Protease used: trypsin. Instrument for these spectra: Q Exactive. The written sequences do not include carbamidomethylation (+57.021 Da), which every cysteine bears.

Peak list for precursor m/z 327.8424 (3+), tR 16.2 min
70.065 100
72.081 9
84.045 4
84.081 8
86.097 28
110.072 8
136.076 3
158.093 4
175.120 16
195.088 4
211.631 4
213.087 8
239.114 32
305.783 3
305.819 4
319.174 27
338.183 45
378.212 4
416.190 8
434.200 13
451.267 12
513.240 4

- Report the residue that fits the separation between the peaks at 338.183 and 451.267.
  The difference is 113.084, which corresponds to leucine or isoleucine (L/I), residue mass 113.084.

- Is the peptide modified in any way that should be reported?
  Nope.

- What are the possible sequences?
  THVLPDGSR 99%

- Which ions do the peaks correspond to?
  70.065 P immonium; 72.081 V immonium; 86.097 L/I immonium; 110.072 H immonium; 158.093 y1-NH3; 175.120 y1; 213.087 internal PD; 239.114 b2; 319.174 y3; 338.183 b3; 416.190 y4-H2O; 434.200 y4; 451.267 b4; 513.240 y5-H2O